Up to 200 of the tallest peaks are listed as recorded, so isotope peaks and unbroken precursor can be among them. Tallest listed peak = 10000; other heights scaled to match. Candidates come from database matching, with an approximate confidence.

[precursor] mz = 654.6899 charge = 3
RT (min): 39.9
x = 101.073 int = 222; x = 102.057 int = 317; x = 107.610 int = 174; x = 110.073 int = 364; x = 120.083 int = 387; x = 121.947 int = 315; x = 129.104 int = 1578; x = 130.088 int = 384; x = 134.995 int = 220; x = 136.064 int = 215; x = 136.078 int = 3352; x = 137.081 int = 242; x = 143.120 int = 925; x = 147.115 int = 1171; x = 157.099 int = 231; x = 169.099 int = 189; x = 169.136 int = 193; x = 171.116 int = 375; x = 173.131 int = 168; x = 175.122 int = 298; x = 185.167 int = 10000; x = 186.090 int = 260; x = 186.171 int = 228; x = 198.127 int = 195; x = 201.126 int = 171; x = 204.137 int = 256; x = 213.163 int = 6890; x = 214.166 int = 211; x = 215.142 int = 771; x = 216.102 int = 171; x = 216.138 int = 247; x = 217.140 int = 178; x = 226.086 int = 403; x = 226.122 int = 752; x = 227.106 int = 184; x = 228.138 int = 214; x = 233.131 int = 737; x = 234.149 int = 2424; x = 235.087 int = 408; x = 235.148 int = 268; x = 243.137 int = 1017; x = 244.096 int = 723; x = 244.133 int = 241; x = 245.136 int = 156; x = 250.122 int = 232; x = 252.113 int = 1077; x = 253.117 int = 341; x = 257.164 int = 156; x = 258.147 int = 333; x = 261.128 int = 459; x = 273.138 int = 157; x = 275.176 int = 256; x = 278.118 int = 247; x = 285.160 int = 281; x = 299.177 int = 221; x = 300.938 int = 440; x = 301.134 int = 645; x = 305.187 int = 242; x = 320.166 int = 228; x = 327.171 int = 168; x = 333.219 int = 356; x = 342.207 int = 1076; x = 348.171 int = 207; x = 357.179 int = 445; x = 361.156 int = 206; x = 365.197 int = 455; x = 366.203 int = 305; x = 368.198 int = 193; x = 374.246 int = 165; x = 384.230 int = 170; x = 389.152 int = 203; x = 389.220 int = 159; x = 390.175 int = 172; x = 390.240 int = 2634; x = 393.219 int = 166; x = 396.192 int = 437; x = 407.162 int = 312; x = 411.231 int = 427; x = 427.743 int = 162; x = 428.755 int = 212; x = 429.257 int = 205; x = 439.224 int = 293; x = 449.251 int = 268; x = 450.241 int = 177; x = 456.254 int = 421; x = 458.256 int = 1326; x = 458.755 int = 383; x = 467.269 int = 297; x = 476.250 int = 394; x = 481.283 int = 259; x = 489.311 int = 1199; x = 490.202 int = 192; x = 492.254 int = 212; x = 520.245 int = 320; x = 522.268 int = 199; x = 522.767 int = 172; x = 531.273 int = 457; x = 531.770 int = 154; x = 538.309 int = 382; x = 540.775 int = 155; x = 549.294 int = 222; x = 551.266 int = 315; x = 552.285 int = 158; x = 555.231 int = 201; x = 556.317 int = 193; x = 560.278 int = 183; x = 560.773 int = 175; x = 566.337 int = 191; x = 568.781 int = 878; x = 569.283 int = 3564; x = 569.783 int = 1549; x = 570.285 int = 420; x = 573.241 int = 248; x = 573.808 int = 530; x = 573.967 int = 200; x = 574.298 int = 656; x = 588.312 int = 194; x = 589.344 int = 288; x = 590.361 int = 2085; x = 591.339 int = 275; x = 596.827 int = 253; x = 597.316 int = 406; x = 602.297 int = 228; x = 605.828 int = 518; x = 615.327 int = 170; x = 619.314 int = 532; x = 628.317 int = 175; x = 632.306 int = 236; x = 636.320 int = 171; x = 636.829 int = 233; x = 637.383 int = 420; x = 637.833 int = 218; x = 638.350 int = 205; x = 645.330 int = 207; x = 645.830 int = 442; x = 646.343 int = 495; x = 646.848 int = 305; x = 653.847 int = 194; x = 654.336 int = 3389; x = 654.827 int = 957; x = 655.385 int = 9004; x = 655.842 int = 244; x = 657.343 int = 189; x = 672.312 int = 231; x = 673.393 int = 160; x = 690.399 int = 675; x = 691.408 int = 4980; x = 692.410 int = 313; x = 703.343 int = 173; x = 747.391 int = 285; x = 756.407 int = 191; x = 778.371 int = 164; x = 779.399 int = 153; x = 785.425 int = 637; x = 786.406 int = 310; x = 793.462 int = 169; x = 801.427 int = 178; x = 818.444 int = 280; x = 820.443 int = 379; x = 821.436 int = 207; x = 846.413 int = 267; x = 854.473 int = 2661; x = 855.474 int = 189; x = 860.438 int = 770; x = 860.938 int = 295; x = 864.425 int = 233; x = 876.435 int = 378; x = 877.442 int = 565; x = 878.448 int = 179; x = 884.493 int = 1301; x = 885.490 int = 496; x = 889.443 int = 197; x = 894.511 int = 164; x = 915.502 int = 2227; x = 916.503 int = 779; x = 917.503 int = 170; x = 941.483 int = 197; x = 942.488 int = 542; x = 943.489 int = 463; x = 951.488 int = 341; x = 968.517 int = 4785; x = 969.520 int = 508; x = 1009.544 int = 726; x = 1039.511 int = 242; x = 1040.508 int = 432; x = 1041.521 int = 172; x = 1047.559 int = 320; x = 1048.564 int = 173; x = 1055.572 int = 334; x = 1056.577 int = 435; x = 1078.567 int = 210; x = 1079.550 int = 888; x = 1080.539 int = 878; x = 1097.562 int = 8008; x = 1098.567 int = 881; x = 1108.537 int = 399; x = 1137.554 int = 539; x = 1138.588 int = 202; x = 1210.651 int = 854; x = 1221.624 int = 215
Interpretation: VGLSDKANVYPQTLSGGQK (prob. 0.90)
Mods: none
Share of listed intensity explained: 14%
Bond coverage: 11 of 18
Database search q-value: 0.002
Protein: Amino acid ABC transporter ATP-binding protein (artR, A0A1D2K1V2)
Residues: 126-144
Annotation: 101.073: imm Q | 129.104: a2 | 130.088: y1-NH3 | 136.078: imm Y | 137.081: imm Y isotope | 147.115: y1 | 157.099: b2 | 257.164: y2-H2O | 258.147: y2-NH3 | 275.176: y2 | 389.220: y4 | 393.219: b8(2+) | 449.251: y9-H2O(2+) | 458.256: y9(2+) | 458.755: y9(2+) isotope | 476.250: y5 | 531.273: y10-NH3(2+) | 589.344: y6 | 646.343: y12(2+) | 646.848: y12(2+) isotope | 785.425: b8 | 801.427: y8-NH3 | 818.444: y8 | 884.493: b9 | 885.490: b9 isotope | 915.502: y9 | 916.503: y9 isotope | 917.503: y9 2nd isotope | 1047.559: b10 | 1048.564: b10 isotope | 1078.567: y10
Apparently also in the isolation window: VLENYTTVGVSK [z=2] - 213.163: b2 | 234.149: y2 | 333.219: y3 | 342.207: b3 | 390.240: y4 | 456.254: b4 | 489.311: y5 | 590.361: y6 | 619.314: b5 | 691.408: y7 | 854.473: y8 | 968.517: y9 | 1097.562: y10 | 1210.651: y11

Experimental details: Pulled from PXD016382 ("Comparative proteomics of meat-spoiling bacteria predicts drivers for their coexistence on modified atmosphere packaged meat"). Conditions of this sample: material: bacterial cells; medium: meat simulation medium; time: exponential growth phase. The protease used was trypsin. Fragment spectra were generated by HCD and measured on Q Exactive HF-X.